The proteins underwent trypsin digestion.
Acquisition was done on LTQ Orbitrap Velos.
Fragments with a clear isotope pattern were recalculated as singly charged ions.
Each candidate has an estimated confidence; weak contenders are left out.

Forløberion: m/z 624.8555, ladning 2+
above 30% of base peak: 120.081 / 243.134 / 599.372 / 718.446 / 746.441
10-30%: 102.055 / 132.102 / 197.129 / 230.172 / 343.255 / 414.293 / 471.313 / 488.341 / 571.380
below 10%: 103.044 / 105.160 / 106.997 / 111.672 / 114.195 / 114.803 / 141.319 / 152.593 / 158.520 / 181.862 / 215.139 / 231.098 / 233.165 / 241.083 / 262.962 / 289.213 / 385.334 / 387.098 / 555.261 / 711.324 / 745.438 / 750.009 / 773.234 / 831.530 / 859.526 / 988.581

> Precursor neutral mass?
1247.696 Da [(m/z − 1.00728) × 2].

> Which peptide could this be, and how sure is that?
#1 (tmt)-LAGQFLEEL | firm, 99%

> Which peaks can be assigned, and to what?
{"132.102": "y1", "343.255": "b1", "414.293": "b2", "471.313": "b3", "599.372": "b4", "746.441": "b5", "859.526": "b6", "243.134": "y2-18", "571.380": "a4", "718.446": "a5", "831.530": "a6", "102.055": "E immonium", "120.081": "F immonium", "230.172": "tag ion"}